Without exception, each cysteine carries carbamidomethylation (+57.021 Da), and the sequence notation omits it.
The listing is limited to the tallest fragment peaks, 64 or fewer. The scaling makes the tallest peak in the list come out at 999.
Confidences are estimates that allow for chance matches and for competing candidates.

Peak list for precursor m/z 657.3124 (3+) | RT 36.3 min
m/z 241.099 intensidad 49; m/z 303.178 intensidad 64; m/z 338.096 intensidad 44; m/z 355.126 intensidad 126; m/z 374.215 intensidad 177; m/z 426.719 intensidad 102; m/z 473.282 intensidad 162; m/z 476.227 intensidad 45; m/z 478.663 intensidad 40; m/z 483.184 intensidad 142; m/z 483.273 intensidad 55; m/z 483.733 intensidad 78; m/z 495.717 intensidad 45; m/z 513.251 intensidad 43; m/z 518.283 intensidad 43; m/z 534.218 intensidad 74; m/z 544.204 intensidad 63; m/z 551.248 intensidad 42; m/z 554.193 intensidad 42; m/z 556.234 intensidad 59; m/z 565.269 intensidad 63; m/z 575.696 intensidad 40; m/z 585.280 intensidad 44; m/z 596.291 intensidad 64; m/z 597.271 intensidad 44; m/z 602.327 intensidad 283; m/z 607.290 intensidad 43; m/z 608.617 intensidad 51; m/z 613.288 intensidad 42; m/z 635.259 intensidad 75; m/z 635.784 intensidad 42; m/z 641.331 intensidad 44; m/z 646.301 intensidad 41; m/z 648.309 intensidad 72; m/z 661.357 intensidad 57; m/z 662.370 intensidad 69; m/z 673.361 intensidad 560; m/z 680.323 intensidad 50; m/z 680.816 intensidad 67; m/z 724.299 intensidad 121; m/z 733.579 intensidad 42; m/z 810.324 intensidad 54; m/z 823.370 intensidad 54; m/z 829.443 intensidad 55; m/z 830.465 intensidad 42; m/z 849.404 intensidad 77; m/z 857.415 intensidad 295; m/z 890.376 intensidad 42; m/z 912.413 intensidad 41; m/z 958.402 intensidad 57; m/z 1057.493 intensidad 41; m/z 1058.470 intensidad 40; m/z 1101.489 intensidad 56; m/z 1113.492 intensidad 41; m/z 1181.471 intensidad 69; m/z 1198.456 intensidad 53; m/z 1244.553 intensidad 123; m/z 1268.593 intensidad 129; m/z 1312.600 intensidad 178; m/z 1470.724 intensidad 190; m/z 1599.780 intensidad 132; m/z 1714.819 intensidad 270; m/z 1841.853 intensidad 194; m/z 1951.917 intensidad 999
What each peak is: y2 at 303.18; y3 at 374.22; y4 at 473.28; y5 at 602.33; y6 at 673.36; y8 at 829.44; y9^2 at 483.73; y10^2 at 565.27; y11 at 1244.55; y13 at 1470.72; y15^2 at 857.42; y16 at 1841.85; b5 at 613.29; b3-NH3 at 355.13; b4-NH3 at 483.18; b10-NH3 at 1181.47
Peptide matches: {"QQDQLIDYDGVAEVAQR, carrying a sodium ion in place of a proton (+21.982 Da) at an undetermined site": "fairly high, 90%"}
Source protein: Serine hydroxymethyltransferase (glyA, Q9A8J6)
Position in protein: 156-172
Neutral mass: 1968.915 Da

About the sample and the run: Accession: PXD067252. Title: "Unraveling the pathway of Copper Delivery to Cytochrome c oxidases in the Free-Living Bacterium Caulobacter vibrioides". Sample species: Caulobacter vibrioides NA1000. Experimental condition: strain: NA1000; material: whole cells. Protein digestion was performed with trypsin. The spectra were recorded on timsTOF Pro.